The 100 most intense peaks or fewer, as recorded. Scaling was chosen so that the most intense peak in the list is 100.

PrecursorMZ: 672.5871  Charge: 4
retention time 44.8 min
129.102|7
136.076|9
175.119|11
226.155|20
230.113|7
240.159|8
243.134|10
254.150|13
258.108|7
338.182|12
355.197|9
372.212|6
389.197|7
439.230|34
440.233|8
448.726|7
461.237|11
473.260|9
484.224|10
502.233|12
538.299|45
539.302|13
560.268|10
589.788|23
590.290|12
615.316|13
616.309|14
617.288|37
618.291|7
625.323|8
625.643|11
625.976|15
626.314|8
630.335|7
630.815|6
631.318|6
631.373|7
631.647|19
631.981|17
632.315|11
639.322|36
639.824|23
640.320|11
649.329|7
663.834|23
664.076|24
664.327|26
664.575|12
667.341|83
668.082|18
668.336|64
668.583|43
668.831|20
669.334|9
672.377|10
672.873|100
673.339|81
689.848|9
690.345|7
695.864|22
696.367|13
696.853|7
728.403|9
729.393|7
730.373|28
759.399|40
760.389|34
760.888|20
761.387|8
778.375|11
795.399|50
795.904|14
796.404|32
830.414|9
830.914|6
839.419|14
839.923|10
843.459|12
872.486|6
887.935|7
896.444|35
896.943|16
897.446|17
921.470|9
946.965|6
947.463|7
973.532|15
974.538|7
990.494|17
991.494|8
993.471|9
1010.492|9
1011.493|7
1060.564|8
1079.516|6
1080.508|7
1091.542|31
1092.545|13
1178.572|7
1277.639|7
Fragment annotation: 175.119 (y1); 338.182 (y2); 439.230 (y3); 538.299 (y4); 667.341 (y5); 795.399 (y6); 896.444 (y7); 448.726 (y7(2+)); 1010.492 (y8); 921.470 (b7); 461.237 (b7(2+)); 1178.572 (b9); 589.788 (b9(2+)); 1277.639 (b10); 639.322 (b10(2+)); 695.864 (b11(2+)); 760.389 (b12(2+)); 839.419 (b14(2+)); 946.965 (b16(2+)); 631.647 (b16(3+)); 649.329 (y5-18); 778.375 (y6-17); 389.197 (y6-18(2+)); 993.471 (y8-17); 1079.516 (y9-18); 630.815 (b10-17(2+)); 830.414 (b14-18(2+)); 887.935 (b15-17(2+)); 668.082 (precursor-18(4+)); 230.113 (internal TQ); 243.134 (internal EL); 258.108 (internal QE); 136.076 (Y immonium); 440.233 (y3 M+1); 539.302 (y4 M+1); 590.290 (b9(2+) M+1); 631.318 (b10-17(2+) M+1); 631.981 (b16(3+) M+1); 632.315 (b16(3+) M+2); 639.824 (b10(2+) M+1); 640.320 (b10(2+) M+2); 696.367 (b11(2+) M+1); 760.888 (b12(2+) M+1); 761.387 (b12(2+) M+2); 796.404 (y6 M+1); 830.914 (b14-18(2+) M+1); 839.923 (b14(2+) M+1); 897.446 (y7 M+1); 947.463 (b16(2+) M+1); 1011.493 (y8 M+1)
Putative IDs: {"SK[+57.0215]KYELDQEVIEASNTQEVTYR": "45%", "[+57.0215]-SKKYELDQEVIEASNTQEVTYR": "15%", "SKKYE[+57.0215]LDQEVIEASNTQEVTYR": "5%", "SKK[+57.0215]YELDQEVIEASNTQEVTYR": "5%", "something unlisted": "30%"}
The doubt is over which residue is modified.
Measured neutral mass: 2686.319 Da

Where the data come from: The biological source of the sample is Caenorhabditis elegans. Experimental condition: treatment: BS3 cross-linking; dose: 0.5 mM BS3; extract: in-gel trypsin digest of cross-linked bands. The peptides result from digestion with trypsin. Instrument of acquisition: Orbitrap Ascend.